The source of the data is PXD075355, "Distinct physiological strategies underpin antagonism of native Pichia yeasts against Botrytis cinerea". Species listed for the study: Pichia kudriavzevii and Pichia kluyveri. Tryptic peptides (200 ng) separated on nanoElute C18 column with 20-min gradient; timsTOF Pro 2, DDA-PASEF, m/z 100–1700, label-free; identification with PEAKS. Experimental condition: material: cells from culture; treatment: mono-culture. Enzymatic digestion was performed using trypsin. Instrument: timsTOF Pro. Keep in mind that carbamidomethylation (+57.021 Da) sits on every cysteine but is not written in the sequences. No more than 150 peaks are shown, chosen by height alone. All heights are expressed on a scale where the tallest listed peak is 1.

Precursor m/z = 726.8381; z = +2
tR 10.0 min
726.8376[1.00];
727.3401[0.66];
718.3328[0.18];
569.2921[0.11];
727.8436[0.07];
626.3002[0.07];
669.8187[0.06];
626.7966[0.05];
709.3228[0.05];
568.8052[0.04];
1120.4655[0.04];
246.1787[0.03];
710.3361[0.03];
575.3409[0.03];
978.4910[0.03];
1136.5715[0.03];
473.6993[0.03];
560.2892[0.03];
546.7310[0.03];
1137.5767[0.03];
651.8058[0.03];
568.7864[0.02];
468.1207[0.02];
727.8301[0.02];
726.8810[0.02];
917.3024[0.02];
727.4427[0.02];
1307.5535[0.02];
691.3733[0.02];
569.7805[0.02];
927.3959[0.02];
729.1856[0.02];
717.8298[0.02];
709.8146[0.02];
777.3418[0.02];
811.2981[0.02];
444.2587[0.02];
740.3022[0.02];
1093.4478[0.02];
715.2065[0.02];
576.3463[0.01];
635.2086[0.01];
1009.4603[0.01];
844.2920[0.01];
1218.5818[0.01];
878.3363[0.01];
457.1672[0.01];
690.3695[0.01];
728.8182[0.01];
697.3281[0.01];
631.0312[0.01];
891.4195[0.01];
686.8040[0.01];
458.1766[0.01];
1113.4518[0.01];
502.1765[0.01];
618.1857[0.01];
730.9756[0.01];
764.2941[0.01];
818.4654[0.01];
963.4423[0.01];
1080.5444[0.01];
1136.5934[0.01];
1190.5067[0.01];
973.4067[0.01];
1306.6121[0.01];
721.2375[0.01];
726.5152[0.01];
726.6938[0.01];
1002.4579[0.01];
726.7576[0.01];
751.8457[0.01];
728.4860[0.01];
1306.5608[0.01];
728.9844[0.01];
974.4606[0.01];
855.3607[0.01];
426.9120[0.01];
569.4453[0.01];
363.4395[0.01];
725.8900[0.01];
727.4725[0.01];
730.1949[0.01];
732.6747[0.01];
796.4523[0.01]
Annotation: y(2) +VK 246.1787, y(5) +LES 575.3409, y(6) +D 690.3695, y(7) +K 818.4654, y(8) +C 978.4910, y(10) +GT 1136.5715, y(10)++ 568.7864, y(11)++ +D 626.3002, y(12)++ +S 669.8187, b(6) 635.2086, b(8) +KD 878.3363, b(10) +LE 1120.4655, b(12) +SV 1306.5608, b(5)-H2O 457.1672, b(6)-NH3 618.1857, b(9)-H2O 973.4067, precursor-H2O++ 717.8298, precursor-NH3++ 718.3328, precursor++ 726.8376, y(5) M+1 576.3463, y(11)++ M+1 626.7966, precursor++ M+1 727.3401, y(10) M+1 1137.5767
Matches:
- NSDGTCKDLESVK (firm)
Theoretical neutral mass: 1451.6562 Da
Precursor error: +3.7 ppm
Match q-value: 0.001
Observed mass: 1451.662 Da
Termini: one end was not made by the enzyme
Residues the ladder does not order: G4-T5, L9-E10